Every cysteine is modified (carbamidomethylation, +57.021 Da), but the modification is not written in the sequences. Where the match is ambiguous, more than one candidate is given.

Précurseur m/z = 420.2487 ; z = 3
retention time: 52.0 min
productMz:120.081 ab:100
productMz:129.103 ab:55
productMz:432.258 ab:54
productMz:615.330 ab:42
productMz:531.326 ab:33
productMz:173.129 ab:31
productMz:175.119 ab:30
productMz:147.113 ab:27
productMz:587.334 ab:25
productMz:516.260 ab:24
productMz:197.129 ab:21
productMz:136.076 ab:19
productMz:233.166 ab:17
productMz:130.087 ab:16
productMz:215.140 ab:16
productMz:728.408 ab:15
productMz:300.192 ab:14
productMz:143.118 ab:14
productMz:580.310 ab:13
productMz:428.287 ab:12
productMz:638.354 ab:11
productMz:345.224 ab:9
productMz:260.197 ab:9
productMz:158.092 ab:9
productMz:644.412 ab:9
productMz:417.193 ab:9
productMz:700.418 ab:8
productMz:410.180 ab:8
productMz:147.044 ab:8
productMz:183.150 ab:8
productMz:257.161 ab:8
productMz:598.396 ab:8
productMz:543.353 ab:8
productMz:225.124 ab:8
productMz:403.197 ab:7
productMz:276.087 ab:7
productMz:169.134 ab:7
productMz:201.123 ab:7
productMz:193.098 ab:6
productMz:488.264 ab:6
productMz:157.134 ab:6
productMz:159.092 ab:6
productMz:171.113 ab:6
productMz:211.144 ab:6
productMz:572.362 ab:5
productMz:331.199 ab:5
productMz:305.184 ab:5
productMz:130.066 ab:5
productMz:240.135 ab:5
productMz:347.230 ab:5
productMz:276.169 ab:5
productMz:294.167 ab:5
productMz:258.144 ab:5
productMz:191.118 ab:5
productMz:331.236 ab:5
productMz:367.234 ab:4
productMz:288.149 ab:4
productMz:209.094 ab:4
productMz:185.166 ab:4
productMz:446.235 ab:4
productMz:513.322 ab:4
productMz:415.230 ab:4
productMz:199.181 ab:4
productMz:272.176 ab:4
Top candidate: MREVVIVSAVR
Confidence in the match: firm, 99%
Lower-ranked matches: -
PTMs: none; Formula: C54H99N17O15S; Calculated monoisotopic mass: 1257.7227 Da; Intensity explained: 37%; Cleavages seen: 8 of 10; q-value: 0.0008; Measured neutral mass: 1257.724 Da; Order not fixed by the main ion series: M1-R2, A9-V10
Identified fragments:
productMz:120.081 ab:100 label:?
productMz:129.103 ab:55 label:?
productMz:432.258 ab:54 label:y4
productMz:615.330 ab:42 label:b5
productMz:531.326 ab:33 label:y5
productMz:173.129 ab:31 label:?
productMz:175.119 ab:30 label:y1
productMz:147.113 ab:27 label:?
productMz:587.334 ab:25 label:a5
productMz:516.260 ab:24 label:b4
productMz:197.129 ab:21 label:?
productMz:136.076 ab:19 label:?
productMz:233.166 ab:17 label:?
productMz:130.087 ab:16 label:?
productMz:215.140 ab:16 label:?
productMz:728.408 ab:15 label:b6
productMz:300.192 ab:14 label:internal-IVS
productMz:143.118 ab:14 label:?
productMz:580.310 ab:13 label:?
productMz:428.287 ab:12 label:?
productMz:638.354 ab:11 label:?
productMz:345.224 ab:9 label:y3
productMz:260.197 ab:9 label:?
productMz:158.092 ab:9 label:y1-NH3
productMz:644.412 ab:9 label:y6
productMz:417.193 ab:9 label:b3
productMz:700.418 ab:8 label:a6
productMz:410.180 ab:8 label:?
productMz:147.044 ab:8 label:?
productMz:183.150 ab:8 label:?
productMz:257.161 ab:8 label:y2-NH3
productMz:598.396 ab:8 label:?
productMz:543.353 ab:8 label:?
productMz:225.124 ab:8 label:?
productMz:403.197 ab:7 label:?
productMz:276.087 ab:7 label:?
productMz:169.134 ab:7 label:?
productMz:201.123 ab:7 label:?
productMz:193.098 ab:6 label:?
productMz:488.264 ab:6 label:a4
productMz:157.134 ab:6 label:?
productMz:159.092 ab:6 label:?
productMz:171.113 ab:6 label:?
productMz:211.144 ab:6 label:?
productMz:572.362 ab:5 label:?
productMz:331.199 ab:5 label:?
productMz:305.184 ab:5 label:?
productMz:130.066 ab:5 label:?
productMz:240.135 ab:5 label:internal-VSA-H2O
productMz:347.230 ab:5 label:?
productMz:276.169 ab:5 label:?
productMz:294.167 ab:5 label:?
productMz:258.144 ab:5 label:internal-VSA
productMz:191.118 ab:5 label:?
productMz:331.236 ab:5 label:?
productMz:367.234 ab:4 label:?
productMz:288.149 ab:4 label:b2
productMz:209.094 ab:4 label:?
productMz:185.166 ab:4 label:?
productMz:446.235 ab:4 label:?
productMz:513.322 ab:4 label:?
productMz:415.230 ab:4 label:y4-NH3
productMz:199.181 ab:4 label:?
productMz:272.176 ab:4 label:?

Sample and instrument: Sample details: organism: Clostridium kluyveri-dominated enrichment culture; material: cell pellet; medium: mineral medium. Digestion was done with trypsin. These are HCD spectra acquired on Q Exactive.